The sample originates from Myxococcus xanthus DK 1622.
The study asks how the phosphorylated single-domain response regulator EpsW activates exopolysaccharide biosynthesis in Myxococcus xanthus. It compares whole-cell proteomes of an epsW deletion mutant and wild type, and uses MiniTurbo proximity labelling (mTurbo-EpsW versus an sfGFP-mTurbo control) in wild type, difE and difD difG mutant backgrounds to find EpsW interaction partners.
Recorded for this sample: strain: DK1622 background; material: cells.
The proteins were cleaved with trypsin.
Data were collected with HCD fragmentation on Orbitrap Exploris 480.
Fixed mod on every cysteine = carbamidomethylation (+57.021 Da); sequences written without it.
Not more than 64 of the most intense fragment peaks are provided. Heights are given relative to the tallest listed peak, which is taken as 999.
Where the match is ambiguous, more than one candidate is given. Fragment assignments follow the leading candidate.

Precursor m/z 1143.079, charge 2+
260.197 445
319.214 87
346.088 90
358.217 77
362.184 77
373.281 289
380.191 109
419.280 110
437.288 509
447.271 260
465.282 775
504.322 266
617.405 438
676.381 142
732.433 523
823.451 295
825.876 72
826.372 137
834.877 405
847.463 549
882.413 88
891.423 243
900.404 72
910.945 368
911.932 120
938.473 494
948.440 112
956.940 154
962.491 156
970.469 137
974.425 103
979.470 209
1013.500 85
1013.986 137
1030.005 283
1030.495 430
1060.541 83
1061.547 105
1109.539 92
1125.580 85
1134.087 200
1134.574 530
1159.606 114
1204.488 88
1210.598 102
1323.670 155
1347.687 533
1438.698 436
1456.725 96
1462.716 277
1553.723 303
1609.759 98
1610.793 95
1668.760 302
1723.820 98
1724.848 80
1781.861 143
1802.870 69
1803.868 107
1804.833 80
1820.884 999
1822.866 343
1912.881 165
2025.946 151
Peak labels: none made
Sequence: no peptide assigned